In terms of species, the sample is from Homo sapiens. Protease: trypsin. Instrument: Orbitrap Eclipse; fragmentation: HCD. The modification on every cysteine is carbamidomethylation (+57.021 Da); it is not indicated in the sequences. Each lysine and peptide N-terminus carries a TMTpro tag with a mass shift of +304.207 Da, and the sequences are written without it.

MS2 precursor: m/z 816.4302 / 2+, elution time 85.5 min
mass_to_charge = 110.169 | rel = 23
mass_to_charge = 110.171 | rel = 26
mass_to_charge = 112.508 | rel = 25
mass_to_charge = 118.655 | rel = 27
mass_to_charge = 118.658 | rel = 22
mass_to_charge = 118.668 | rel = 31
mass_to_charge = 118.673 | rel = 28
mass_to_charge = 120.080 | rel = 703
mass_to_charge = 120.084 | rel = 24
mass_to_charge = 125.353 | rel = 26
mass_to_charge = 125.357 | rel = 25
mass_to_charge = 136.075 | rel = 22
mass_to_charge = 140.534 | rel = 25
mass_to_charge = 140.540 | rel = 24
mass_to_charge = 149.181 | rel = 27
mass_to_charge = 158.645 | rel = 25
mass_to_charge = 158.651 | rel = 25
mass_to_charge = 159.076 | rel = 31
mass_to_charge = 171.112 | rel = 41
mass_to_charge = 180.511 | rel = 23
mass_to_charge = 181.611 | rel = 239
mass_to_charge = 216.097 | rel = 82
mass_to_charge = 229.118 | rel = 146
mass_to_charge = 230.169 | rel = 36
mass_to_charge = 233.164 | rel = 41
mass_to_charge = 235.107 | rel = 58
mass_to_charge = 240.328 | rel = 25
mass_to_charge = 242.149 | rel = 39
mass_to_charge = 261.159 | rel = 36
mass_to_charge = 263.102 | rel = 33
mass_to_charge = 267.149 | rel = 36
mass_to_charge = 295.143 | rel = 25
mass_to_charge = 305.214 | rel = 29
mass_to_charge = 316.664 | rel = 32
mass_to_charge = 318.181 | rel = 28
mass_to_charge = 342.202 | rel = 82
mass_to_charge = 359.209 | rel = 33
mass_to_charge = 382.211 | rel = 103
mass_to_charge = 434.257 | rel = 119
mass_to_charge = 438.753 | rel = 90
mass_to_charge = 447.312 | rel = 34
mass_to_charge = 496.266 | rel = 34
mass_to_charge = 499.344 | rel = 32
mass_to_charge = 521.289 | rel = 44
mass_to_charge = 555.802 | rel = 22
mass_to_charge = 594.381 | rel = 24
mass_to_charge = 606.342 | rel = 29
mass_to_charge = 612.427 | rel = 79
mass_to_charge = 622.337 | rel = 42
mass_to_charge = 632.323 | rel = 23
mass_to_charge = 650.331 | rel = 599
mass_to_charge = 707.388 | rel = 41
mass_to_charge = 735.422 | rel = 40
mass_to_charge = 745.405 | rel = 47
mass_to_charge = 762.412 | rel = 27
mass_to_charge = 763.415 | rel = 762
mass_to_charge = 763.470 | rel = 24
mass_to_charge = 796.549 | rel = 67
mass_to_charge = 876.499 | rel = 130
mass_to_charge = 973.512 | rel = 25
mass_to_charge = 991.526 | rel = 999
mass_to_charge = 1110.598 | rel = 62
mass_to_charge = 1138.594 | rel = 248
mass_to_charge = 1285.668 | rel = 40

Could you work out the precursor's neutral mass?
1630.846 Da; that is (m/z − 1.00728) times 2.

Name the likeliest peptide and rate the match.
1. ESEIIDFFLGAS, 0.99

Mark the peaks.
b1 +E	434.257
b2 +S	521.289
b3 +E	650.331
b4 +I	763.415
b5 +I	876.499
b6 +D	991.526
b7 +F	1138.594
b8 +F	1285.668
y2-18	159.076
y3-18	216.097
b3-18	632.323
b4-18	745.405
b6-18	973.512
a3	622.337
a4	735.422
a7	1110.598
LG internal	171.112
ID internal	229.118
FL-28 internal	233.164
DF-28 internal	235.107
LGA internal	242.149
FL internal	261.159
DF internal	263.102
FF-28 internal	267.149
FF internal	295.143
FLG internal	318.181
IID internal	342.202
immonium F	120.080
whole tag	305.214

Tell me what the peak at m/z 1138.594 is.
The annotation at m/z 1138.594 is b7, which stands for the first 7 residues (ESEIIDF), charge 1+.

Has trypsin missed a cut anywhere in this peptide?
There are none.